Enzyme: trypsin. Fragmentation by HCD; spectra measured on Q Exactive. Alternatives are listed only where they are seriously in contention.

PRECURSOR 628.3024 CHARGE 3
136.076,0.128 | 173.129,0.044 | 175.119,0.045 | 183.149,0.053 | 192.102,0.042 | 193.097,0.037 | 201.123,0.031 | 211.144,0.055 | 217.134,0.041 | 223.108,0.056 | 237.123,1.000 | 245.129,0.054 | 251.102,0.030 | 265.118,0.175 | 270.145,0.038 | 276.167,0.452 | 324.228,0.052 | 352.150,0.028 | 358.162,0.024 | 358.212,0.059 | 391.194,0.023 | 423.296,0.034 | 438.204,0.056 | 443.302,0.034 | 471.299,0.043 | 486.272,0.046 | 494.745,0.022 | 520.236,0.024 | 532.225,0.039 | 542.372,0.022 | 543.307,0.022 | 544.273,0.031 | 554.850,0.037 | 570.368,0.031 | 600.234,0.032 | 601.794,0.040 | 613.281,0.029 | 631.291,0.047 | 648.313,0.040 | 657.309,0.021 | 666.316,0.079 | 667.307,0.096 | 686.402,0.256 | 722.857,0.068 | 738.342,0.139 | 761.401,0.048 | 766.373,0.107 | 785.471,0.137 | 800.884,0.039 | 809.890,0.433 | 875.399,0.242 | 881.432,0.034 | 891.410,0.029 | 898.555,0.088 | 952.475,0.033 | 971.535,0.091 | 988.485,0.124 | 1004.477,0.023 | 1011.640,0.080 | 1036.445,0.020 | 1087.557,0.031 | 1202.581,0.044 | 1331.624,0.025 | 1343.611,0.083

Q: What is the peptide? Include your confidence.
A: TYSSLEDVIHAFEDTR (prob. 0.99)

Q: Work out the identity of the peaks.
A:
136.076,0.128 immonium Y | 173.129,0.044 internal SL-CO | 175.119,0.045 y1 | 183.149,0.053 unassigned | 192.102,0.042 unassigned | 193.097,0.037 unassigned | 201.123,0.031 internal SL | 211.144,0.055 unassigned | 217.134,0.041 unassigned | 223.108,0.056 internal YS-CO | 237.123,1.000 a2 | 245.129,0.054 unassigned | 251.102,0.030 internal YS | 265.118,0.175 b2 | 270.145,0.038 unassigned | 276.167,0.452 y2 | 324.228,0.052 unassigned | 352.150,0.028 b3 | 358.162,0.024 internal LED | 358.212,0.059 unassigned | 391.194,0.023 y3 | 423.296,0.034 unassigned | 438.204,0.056 y7(2+) | 443.302,0.034 unassigned | 471.299,0.043 unassigned | 486.272,0.046 unassigned | 494.745,0.022 y8(2+) | 520.236,0.024 y4 | 532.225,0.039 unassigned | 542.372,0.022 unassigned | 543.307,0.022 unassigned | 544.273,0.031 unassigned | 554.850,0.037 unassigned | 570.368,0.031 unassigned | 600.234,0.032 unassigned | 601.794,0.040 y10(2+) | 613.281,0.029 unassigned | 631.291,0.047 unassigned | 648.313,0.040 unassigned | 657.309,0.021 y11-H2O(2+) | 666.316,0.079 y11(2+) | 667.307,0.096 y5 | 686.402,0.256 unassigned | 722.857,0.068 y12(2+) | 738.342,0.139 y6 | 761.401,0.048 unassigned | 766.373,0.107 y13(2+) | 785.471,0.137 unassigned | 800.884,0.039 y14-H2O(2+) | 809.890,0.433 y14(2+) | 875.399,0.242 y7 | 881.432,0.034 unassigned | 891.410,0.029 unassigned | 898.555,0.088 unassigned | 952.475,0.033 unassigned | 971.535,0.091 unassigned | 988.485,0.124 y8 | 1004.477,0.023 unassigned | 1011.640,0.080 unassigned | 1036.445,0.020 unassigned | 1087.557,0.031 y9 | 1202.581,0.044 y10 | 1331.624,0.025 y11 | 1343.611,0.083 unassigned

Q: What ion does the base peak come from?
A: m/z: 237.123 | Ion: a2 | Description: the first 2 residues (TY), charge 1+, minus CO

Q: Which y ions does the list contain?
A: y1, y2, y3, y4, y5, y6, y7, y8, y9, y10, y11, y12, y13 and y14.

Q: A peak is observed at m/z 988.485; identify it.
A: You are looking at y8 at m/z 988.485, which corresponds to the last 8 residues (IHAFEDTR), charge 1+.

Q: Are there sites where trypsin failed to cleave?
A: Missed sites: 0.